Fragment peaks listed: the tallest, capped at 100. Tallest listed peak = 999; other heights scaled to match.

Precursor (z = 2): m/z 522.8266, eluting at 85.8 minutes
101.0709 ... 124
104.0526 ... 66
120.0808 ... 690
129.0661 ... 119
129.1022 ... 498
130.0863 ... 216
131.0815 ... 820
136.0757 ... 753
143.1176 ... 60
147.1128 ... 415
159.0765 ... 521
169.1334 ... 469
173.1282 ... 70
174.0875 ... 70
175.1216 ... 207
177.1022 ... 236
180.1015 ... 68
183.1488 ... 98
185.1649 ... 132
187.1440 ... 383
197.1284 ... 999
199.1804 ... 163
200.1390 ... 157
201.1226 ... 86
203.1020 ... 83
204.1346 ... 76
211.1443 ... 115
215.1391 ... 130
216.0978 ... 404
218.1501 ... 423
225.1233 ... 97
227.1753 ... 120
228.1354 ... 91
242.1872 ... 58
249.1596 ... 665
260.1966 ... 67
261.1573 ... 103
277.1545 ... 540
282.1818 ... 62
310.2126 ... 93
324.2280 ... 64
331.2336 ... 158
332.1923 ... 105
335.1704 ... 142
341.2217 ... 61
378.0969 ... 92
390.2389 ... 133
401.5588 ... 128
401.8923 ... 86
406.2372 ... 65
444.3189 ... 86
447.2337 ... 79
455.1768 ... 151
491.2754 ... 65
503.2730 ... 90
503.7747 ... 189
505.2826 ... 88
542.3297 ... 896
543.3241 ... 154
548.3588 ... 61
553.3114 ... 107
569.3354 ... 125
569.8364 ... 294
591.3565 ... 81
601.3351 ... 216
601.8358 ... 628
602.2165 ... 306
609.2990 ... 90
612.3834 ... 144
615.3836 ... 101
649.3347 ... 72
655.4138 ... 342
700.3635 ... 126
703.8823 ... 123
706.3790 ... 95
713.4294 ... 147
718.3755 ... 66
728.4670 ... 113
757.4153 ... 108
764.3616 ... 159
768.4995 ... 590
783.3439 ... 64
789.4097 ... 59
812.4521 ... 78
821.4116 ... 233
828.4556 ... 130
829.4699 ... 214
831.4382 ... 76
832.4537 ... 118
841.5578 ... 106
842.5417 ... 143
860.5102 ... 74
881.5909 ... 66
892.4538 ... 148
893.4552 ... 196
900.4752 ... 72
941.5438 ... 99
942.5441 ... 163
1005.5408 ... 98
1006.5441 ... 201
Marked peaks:
129.1022 y1-H2O+
130.0863 y1-NH3+
136.0757 immonium Y
147.1128 y1+
204.1346 y2+
249.1596 a2+
261.1573 y3+
277.1545 b2+
282.1818 internal-PLA
324.2280 internal-IIP
332.1923 y4+
390.2389 b3+
542.3297 y6+
655.4138 y7+
768.4995 y8+
Peptide: YLIIPLAGGK
Match probability: 99%
Close rivals: none in contention
Mods: none
Molecular formula: C51H85N11O12
Share of listed intensity explained: 28%
Probable second peptide in the scan: SAGFPVIKDLM[+15.9949]VDR [z=3] - b2+ 159.0765, b3+ 216.0978, y5+ 649.3347, y6+ 764.3616, y7+ 892.4538, y8+ 1005.5408

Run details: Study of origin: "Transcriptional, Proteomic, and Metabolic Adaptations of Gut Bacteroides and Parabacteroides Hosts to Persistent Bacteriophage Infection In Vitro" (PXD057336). Digested with trypsin. The instrument was Orbitrap Exploris 480, and the fragmentation method was HCD.